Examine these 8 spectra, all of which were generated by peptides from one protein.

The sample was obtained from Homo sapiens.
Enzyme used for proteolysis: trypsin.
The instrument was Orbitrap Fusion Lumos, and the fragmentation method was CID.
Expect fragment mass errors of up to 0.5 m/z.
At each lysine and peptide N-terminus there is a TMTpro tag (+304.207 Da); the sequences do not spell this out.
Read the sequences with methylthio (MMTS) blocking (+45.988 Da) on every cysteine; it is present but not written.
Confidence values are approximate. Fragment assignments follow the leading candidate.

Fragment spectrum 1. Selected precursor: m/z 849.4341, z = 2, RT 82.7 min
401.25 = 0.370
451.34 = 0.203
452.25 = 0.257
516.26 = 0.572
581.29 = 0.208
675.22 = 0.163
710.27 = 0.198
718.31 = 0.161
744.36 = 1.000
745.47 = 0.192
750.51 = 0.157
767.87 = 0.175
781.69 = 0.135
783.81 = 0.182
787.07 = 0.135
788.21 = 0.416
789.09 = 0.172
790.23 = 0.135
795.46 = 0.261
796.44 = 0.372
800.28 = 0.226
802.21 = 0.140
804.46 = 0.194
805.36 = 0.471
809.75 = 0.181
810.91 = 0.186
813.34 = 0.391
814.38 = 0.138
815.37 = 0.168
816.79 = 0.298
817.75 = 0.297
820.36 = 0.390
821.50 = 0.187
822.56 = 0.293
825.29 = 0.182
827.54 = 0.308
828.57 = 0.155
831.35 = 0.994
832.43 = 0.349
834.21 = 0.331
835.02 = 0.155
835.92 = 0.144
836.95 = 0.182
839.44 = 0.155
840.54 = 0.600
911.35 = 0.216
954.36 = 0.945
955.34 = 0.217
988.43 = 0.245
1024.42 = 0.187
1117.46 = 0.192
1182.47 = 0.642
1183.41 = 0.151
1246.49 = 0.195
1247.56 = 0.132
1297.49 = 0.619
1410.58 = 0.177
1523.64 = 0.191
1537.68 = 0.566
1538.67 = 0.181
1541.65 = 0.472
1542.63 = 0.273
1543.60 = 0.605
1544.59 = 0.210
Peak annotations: 401.25 = y3; 516.26 = y4; 744.36 = y6; 988.43 = y8; 1117.46 = y9; 1246.49 = y10; 452.25 = b1; 581.29 = b2; 710.27 = b3; 839.44 = b4; 954.36 = b5; 1182.47 = b7; 1297.49 = b8; 1410.58 = b9; 1523.64 = b10; 840.54 = prec-18^2; 745.47 = y6+i; 955.34 = b5+i; 1183.41 = b7+i; 1247.56 = y10+i
First choice: FEEEDLDDILR (99%)

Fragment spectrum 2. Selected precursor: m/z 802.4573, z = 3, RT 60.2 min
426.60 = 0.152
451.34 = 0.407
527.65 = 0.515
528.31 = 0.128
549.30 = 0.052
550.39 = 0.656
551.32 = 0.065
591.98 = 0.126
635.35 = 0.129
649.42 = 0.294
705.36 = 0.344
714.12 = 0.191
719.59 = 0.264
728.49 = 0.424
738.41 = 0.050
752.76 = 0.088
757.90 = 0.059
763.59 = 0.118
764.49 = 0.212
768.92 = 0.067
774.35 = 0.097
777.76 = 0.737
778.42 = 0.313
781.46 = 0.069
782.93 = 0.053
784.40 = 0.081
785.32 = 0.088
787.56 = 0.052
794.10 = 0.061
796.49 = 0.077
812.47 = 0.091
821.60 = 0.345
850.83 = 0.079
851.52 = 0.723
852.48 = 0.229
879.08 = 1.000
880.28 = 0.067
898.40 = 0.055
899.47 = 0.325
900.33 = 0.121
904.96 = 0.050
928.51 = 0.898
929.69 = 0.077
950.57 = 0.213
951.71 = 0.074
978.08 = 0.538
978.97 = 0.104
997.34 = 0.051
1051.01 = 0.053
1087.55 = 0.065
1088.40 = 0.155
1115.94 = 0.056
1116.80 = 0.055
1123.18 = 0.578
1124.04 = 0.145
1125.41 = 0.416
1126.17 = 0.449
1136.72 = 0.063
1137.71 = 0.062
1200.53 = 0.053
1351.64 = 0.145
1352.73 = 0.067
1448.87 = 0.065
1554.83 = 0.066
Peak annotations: 451.34 = y1; 550.39 = y2; 649.42 = y3; 764.49 = y4; 851.52 = y5; 950.57 = y6; 1136.72 = y7; 1351.64 = y9; 591.98 = b5^2; 635.35 = b6^2; 728.49 = b7^2; 1554.83 = b8; 778.42 = b8^2; 821.60 = b9^2; 879.08 = b10^2; 928.51 = b11^2; 978.08 = b12^2; 1448.87 = y10-18; 719.59 = b7-18^2; 812.47 = b9-18^2; 426.60 = y5^2 or b2^2; 796.49 = prec-18^3; 551.32 = y2+i; 951.71 = y6+i; 1352.73 = y9+i
First choice: KDSDQSWVSDVVK (99%)

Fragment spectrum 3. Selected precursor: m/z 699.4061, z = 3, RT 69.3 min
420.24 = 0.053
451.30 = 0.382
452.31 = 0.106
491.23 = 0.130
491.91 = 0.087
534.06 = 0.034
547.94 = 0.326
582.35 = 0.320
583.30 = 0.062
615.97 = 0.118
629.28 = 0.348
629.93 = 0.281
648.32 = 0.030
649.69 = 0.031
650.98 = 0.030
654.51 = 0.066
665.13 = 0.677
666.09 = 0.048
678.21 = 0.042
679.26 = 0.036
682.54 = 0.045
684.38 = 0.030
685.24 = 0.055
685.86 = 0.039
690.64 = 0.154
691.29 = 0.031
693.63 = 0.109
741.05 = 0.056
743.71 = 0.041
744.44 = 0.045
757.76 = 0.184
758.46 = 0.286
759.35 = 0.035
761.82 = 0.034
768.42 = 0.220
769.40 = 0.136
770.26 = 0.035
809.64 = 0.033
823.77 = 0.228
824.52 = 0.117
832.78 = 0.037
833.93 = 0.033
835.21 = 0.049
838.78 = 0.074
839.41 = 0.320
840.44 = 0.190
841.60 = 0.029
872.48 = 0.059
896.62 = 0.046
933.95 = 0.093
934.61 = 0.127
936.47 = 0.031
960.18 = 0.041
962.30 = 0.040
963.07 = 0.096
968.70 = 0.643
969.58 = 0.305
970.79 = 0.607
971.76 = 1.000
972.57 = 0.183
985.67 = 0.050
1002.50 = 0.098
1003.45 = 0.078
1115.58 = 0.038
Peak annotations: 451.30 = y1; 582.35 = y2; 768.42 = y3; 1002.50 = y5; 1115.58 = y6; 491.23 = b3^2; 547.94 = b4^2; 629.28 = b5^2; 665.13 = b6^2; 757.76 = b7^2; 823.77 = b8^2; 839.41 = y4 or y8^2; 693.63 = prec-18^3; 452.31 = y1+i; 583.30 = y2+i; 769.40 = y3+i; 1003.45 = y5+i
First choice: DKELYAWMK (99%)

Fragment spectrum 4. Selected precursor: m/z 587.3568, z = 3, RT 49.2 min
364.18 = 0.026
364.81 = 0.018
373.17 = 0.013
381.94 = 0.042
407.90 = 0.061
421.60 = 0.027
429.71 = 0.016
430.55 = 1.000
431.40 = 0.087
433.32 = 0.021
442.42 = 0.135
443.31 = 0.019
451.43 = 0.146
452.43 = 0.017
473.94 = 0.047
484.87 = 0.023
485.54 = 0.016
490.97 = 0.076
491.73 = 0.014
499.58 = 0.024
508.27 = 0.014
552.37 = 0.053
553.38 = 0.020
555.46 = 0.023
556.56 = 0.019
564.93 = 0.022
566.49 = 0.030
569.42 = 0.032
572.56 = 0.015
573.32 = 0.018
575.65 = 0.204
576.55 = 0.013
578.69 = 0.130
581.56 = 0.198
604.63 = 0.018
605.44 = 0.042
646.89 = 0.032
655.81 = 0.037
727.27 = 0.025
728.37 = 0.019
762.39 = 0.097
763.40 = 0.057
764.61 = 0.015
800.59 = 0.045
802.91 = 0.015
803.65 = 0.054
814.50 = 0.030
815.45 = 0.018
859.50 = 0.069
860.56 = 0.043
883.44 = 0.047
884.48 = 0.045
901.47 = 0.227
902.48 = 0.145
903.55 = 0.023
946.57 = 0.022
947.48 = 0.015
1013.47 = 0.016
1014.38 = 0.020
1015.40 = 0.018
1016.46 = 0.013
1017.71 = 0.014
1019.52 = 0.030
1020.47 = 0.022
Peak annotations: 552.37 = y2; 762.39 = y4; 859.50 = y5; 430.55 = y5^2; 946.57 = y6; 473.94 = y6^2; 364.18 = b4^2; 814.50 = b5; 407.90 = b5^2; 901.47 = b6; 433.32 = y1-18; 883.44 = b6-18; 442.42 = b6-18^2 or y10-18^3; 451.43 = b6^2 or y1; 581.56 = prec-18^3; 553.38 = y2+i; 763.40 = y4+i; 815.45 = b5+i; 860.56 = y5+i; 902.48 = b6+i; 947.48 = y6+i
First choice: ITAHSSPPLTK (99%)

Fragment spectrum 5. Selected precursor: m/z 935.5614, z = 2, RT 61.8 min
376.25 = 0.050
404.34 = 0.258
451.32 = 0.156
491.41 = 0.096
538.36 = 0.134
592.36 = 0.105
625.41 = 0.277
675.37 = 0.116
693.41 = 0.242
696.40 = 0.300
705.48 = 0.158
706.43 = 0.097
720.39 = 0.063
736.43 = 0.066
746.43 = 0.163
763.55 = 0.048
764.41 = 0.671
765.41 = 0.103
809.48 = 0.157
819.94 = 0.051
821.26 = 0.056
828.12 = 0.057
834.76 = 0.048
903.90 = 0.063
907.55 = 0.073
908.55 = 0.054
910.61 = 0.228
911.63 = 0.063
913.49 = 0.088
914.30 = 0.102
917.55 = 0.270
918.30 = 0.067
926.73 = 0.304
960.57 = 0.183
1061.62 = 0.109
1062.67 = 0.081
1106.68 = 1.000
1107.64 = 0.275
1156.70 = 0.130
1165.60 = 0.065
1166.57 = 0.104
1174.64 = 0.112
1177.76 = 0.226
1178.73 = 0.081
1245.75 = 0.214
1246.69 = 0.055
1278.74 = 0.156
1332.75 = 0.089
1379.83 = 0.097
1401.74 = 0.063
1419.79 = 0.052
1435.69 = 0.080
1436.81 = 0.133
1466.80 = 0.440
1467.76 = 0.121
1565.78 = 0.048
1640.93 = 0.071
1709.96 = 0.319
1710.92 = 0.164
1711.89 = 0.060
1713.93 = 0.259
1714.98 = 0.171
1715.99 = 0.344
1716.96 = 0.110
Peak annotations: 451.32 = y1; 538.36 = y2; 625.41 = y3; 696.40 = y4; 809.48 = y5; 910.61 = y6; 1106.68 = y8; 1177.76 = y9; 1278.74 = y10; 1379.83 = y11; 1466.80 = y12; 404.34 = b1; 491.41 = b2; 592.36 = b3; 693.41 = b4; 764.41 = b5; 960.57 = b7; 1061.62 = b8; 1174.64 = b9; 1245.75 = b10; 1332.75 = b11; 1419.79 = b12; 675.37 = b4-18; 746.43 = b5-18; 1156.70 = b9-18; 1401.74 = b12-18; 376.25 = a1; 736.43 = a5; 926.73 = prec-18^2; 765.41 = b5+i; 911.63 = y6+i; 1062.67 = b8+i; 1107.64 = y8+i; 1178.73 = y9+i; 1246.69 = b10+i; 1467.76 = y12+i
First choice: VSTTAPVTLASSK (99%)

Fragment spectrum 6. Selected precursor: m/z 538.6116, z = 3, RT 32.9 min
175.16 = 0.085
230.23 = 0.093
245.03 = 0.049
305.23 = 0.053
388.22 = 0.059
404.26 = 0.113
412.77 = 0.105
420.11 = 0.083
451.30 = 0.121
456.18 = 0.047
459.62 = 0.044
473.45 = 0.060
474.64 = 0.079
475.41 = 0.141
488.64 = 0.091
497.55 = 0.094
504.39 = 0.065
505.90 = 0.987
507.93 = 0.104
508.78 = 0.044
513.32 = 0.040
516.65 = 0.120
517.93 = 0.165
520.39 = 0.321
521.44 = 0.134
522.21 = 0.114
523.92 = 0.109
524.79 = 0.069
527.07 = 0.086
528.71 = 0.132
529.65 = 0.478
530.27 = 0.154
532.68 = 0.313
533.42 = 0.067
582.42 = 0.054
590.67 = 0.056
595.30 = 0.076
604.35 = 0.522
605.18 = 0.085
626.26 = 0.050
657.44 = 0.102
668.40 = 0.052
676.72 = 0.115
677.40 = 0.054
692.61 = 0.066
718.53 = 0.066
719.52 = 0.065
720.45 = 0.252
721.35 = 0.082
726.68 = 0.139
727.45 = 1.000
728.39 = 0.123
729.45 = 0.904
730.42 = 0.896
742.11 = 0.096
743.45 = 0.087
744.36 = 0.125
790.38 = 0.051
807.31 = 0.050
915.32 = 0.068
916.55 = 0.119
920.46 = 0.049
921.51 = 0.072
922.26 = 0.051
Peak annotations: 175.16 = y1; 668.40 = y5; 412.77 = y6^2; 505.90 = y8^2; 475.41 = b2; 604.35 = b3; 790.38 = b5; 595.30 = b8^2; 676.72 = b9^2; 720.45 = b10^2; 245.03 = y2-17; 532.68 = prec-18^3; 605.18 = b3+i
First choice: GLEGERENYSR (98%)

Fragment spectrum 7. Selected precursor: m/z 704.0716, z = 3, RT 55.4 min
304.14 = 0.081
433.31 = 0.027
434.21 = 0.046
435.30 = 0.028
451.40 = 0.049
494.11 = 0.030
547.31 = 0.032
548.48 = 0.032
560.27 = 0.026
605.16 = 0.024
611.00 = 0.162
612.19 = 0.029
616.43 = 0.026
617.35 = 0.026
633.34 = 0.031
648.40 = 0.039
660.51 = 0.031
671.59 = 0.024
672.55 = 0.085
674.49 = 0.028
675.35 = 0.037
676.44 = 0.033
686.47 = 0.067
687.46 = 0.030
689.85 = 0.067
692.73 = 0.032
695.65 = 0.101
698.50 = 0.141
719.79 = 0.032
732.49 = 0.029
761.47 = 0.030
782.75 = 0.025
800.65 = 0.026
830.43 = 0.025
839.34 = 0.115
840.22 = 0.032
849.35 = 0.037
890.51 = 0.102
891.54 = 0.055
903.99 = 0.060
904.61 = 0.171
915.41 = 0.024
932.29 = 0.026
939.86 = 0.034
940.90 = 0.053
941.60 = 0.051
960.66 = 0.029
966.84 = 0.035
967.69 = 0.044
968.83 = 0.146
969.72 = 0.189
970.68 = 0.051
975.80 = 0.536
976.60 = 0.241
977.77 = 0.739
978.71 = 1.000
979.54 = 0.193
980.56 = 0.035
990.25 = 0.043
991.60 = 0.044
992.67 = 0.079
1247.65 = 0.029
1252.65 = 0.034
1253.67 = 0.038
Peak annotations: 304.14 = y2; 978.71 = y5; 611.00 = y7^2; 675.35 = y8^2; 434.21 = b1; 547.31 = b2; 648.40 = b3; 761.47 = b4; 890.51 = b5; 903.99 = b10^2; 968.83 = b11^2; 839.34 = y11^2 or b9^2; 698.50 = prec-18^3; 891.54 = b5+i; 979.54 = y5+i
First choice: ELTLENQIKEER (99%)

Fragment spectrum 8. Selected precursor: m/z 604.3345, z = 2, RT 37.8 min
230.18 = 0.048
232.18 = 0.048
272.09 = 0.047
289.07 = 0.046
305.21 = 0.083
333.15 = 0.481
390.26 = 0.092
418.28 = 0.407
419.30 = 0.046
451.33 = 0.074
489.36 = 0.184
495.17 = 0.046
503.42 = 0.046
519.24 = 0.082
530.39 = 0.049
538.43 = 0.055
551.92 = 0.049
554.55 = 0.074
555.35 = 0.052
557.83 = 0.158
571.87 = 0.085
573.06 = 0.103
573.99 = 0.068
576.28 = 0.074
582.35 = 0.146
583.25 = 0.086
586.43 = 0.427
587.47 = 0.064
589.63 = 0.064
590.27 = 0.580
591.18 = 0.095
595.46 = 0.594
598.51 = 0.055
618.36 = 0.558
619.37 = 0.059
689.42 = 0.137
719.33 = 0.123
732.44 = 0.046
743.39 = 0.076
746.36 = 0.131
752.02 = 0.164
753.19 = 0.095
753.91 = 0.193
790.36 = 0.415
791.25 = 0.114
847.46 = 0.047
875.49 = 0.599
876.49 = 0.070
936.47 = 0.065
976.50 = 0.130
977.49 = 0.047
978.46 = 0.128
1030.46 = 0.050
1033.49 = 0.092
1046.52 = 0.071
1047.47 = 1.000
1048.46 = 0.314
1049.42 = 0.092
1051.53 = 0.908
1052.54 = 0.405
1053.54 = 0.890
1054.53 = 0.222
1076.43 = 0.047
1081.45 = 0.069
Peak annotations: 232.18 = y2; 333.15 = y3; 519.24 = y5; 590.27 = y6; 719.33 = y7; 790.36 = y8; 418.28 = b1; 489.36 = b2; 618.36 = b3; 689.42 = b4; 746.36 = b5; 875.49 = b6; 976.50 = b7; 1033.49 = b8; 390.26 = a1; 847.46 = a6; 595.46 = prec-18^2; 419.30 = b1+i; 591.18 = y6+i; 619.37 = b3+i; 791.25 = y8+i; 876.49 = b6+i; 977.49 = b7+i
First choice: LAEAGETGR (99%)

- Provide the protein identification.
  Probable JmjC domain-containing histone demethylation protein 2C (JMJD1C, Q15652).